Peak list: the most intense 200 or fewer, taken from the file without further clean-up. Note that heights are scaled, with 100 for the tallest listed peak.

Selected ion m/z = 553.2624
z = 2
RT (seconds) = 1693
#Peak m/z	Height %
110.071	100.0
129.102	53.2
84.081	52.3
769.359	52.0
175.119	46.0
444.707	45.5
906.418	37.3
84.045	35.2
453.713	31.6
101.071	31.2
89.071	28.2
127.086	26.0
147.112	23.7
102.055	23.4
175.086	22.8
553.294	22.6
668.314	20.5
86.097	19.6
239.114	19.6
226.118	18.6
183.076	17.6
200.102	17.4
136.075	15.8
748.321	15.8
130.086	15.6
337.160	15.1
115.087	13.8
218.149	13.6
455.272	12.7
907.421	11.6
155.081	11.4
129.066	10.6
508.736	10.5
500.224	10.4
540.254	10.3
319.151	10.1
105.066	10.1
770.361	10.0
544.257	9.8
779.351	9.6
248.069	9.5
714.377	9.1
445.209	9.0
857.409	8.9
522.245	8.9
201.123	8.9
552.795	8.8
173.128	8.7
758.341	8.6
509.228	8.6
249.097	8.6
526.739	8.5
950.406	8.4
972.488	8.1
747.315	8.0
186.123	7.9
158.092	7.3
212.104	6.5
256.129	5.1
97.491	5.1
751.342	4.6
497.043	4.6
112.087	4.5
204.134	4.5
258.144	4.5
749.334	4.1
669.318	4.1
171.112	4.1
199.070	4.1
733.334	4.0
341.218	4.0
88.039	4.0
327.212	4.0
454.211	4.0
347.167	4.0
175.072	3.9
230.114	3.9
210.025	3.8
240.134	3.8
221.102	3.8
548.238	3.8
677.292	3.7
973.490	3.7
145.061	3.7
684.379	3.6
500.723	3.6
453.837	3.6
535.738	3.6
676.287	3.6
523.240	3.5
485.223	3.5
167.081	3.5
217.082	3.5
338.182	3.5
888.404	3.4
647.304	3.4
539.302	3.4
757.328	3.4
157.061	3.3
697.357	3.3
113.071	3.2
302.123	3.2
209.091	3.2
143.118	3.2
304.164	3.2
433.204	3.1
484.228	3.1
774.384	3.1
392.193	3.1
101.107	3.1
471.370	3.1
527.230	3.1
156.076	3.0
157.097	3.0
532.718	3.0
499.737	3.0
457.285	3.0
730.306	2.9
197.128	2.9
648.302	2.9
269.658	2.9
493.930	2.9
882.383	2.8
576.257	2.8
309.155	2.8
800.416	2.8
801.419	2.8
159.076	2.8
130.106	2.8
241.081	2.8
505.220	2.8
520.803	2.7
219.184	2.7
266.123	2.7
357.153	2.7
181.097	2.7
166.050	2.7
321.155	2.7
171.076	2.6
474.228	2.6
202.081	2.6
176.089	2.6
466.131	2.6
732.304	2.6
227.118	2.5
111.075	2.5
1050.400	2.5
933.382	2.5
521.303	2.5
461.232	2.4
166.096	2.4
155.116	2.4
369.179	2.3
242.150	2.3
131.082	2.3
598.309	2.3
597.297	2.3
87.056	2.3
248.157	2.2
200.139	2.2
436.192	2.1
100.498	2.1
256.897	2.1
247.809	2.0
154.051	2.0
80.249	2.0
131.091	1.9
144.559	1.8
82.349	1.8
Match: AQHTQW[Oxidation]YR - very likely
Bonds covered: 6 of 7 | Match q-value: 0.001 | Protein: Rab11 family-interacting protein 5 (Rab11fip5, Q8R361) | Taxon: Mus musculus | Observed mass: 1104.510 Da
Interpreted peaks: 84.045 imm(Q-NH3); 101.071 imm(Q); 110.071 imm(H); 111.075 imm(H) isotope; 112.087 imm(R-NH3); 136.075 imm(Y); 158.092 y1-NH3; 175.119 y1; 183.076 b2-NH3; 200.102 b2; 319.151 b3-H2O; 321.155 y2-NH3; 337.160 b3; 338.182 y2; 444.707 y6-H2O++; 445.209 y6-H2O++ isotope; 453.713 y6++; 454.211 y6++ isotope; 508.736 y7-H2O++; 509.228 y7-NH3++; 522.245 y3-H2O; 540.254 y3; 544.257 parent-H2O++; 668.314 y4; 669.318 y4 isotope; 751.342 y5-H2O; 769.359 y5; 770.361 y5 isotope; 888.404 y6-H2O; 906.418 y6; 907.421 y6 isotope

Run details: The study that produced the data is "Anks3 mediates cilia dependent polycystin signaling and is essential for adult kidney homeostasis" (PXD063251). Sample species: Mus musculus. The sample: strain: Pkd1 flox/flox; Pax8rtTA; TetOCre; material: primary kidney cell culture; extract: anti-Anks3 immunoprecipitate, 75 kDa gel band. Proteins were subjected to digestion with trypsin. Instrument used: Q Exactive Plus.